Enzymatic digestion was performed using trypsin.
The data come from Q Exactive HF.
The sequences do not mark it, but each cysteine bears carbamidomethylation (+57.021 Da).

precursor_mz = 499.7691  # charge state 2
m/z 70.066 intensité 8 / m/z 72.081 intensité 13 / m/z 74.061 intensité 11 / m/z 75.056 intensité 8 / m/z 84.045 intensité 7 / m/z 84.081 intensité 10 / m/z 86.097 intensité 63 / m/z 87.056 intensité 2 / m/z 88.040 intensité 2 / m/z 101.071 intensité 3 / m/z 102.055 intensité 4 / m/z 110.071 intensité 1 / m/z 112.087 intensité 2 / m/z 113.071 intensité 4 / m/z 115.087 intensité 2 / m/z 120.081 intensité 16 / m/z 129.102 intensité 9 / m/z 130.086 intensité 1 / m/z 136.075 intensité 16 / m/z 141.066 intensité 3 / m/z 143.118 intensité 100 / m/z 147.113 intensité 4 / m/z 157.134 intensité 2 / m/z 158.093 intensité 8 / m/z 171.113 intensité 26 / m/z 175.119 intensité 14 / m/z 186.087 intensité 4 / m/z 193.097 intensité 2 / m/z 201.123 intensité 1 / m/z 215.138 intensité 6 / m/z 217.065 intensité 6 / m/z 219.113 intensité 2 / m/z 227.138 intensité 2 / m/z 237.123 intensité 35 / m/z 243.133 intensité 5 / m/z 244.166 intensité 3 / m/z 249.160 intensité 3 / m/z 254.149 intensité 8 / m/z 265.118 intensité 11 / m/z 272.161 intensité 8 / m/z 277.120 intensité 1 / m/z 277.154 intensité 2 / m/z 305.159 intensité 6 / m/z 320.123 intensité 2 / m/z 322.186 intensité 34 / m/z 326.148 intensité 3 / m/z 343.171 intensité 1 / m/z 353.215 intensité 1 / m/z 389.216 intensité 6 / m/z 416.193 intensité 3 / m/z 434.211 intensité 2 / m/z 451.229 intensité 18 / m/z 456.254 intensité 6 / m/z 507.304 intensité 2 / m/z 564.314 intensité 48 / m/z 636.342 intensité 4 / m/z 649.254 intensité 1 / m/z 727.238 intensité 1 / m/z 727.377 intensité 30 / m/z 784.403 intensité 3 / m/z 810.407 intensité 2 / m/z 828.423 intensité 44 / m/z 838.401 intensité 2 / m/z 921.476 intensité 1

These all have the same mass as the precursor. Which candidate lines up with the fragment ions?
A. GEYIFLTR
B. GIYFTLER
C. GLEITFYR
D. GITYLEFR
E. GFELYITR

(D)

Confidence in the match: confident
Fragment annotation: 74.061 (T immonium), 84.045 (E-H2O immonium), 86.097 (L/I immonium), 102.055 (E immonium), 112.087 (R-NH3 immonium), 120.081 (F immonium), 136.075 (Y immonium), 143.118 (a2), 158.093 (y1-NH3), 171.113 (b2), 175.119 (y1), 215.138 (internal IT), 237.123 (internal TY-CO), 243.133 (internal LE), 244.166 (a3), 249.160 (internal YL-CO), 254.149 (b3-H2O), 265.118 (internal TY), 272.161 (b3), 277.120 (internal EF), 277.154 (internal YL), 305.159 (y2-NH3), 322.186 (y2), 451.229 (y3), 564.314 (y4), 727.377 (y5), 810.407 (y6-H2O), 828.423 (y6)